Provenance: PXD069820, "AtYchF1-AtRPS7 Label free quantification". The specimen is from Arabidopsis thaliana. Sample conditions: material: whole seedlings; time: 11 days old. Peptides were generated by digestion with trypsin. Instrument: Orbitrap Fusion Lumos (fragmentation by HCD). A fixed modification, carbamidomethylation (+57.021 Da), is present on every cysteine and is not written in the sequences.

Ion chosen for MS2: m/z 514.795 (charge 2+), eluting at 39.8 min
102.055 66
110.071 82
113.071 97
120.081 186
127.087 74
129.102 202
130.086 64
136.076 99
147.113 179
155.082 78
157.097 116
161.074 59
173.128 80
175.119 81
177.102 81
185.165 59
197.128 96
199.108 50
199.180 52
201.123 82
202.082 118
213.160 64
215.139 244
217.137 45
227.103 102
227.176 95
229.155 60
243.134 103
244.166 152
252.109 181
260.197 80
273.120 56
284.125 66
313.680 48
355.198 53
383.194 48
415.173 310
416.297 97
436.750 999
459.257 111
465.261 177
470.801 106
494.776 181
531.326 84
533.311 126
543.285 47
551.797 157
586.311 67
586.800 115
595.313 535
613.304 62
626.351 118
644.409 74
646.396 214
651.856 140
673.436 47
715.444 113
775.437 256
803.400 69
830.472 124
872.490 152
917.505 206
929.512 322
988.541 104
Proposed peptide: VGPEICLLK
How sure: secure, 99%
Modified residues: only the fixed ones
Calculated monoisotopic mass: 1027.5736 Da
Explained intensity: 37%
Cleavages seen: 7 of 8
Order not fixed by the main ion series: C6-L7
Marked peaks:
* 147.113 = y1
* 260.197 = y2
* 533.311 = y4
* 646.396 = y5
* 775.437 = y6
* 872.490 = y7
* 436.750 = y7 2+
* 929.512 = y8
* 465.261 = y8 2+
* 157.097 = b2
* 383.194 = b4
* 130.086 = y1-NH3
* 129.102 = a2
* 355.198 = a4
* 284.125 = internal GPE
* 613.304 = internal PEICL
* 102.055 = E immonium